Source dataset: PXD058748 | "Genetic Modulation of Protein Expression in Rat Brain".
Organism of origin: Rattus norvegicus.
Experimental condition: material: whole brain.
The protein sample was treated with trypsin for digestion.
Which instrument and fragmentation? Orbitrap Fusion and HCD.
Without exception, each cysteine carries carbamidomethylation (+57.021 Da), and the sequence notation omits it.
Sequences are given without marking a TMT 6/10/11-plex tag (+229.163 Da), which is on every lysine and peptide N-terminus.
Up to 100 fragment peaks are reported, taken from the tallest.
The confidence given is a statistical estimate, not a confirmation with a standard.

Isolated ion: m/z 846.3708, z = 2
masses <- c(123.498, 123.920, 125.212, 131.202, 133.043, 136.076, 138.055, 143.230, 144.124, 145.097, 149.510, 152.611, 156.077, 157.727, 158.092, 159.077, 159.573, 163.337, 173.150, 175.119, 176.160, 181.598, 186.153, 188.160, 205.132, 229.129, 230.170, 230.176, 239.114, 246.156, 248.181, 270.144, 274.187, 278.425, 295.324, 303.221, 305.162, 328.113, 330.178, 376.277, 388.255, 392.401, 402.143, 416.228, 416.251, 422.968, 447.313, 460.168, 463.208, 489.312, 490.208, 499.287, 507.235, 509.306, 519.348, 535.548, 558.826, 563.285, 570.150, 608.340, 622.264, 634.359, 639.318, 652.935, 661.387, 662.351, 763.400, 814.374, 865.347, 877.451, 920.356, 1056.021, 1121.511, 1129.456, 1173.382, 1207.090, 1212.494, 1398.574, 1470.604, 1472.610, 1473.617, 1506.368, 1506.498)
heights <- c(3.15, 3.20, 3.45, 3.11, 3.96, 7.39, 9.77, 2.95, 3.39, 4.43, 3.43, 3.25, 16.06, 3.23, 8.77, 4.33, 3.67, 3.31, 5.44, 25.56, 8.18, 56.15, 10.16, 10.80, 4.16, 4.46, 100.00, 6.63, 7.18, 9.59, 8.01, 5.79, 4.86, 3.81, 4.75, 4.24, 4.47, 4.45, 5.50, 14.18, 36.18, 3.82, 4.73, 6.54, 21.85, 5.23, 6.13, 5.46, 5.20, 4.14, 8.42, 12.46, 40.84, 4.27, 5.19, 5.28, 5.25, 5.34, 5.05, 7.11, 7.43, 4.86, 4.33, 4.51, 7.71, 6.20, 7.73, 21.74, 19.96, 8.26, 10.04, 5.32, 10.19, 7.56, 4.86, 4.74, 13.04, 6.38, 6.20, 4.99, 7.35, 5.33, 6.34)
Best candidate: WM[Oxidation]YTGGEDCTAR
Reliability: 99%
Precursor error: -0.7 ppm
Matched intensity: 49%
Bond coverage: 7 of 11
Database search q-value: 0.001
Observed mass: 1690.727 Da
Residues whose order the peaks leave open: Y3-T4, G5-E7, C9-T10
What each peak is: immonium C(cam) at 133.043, immonium Y at 136.076, y1-NH3 at 158.092, y1 at 175.119, y2-NH3 at 229.129, whole tag at 230.170, y2 at 246.156, y3-NH3 at 330.178, a1 at 388.255, b1 at 416.251, y4-NH3 at 490.208, b2-CH4SO at 499.287, y4 at 507.235, b2 at 563.285, y5 at 622.264, b3-CH4SO at 662.351, b4-CH4SO at 763.400, parent-CH4SO^2+ at 814.374, y8 at 865.347, b8-CH4SO at 1121.511, y10 at 1129.456, y11-CH4SO at 1212.494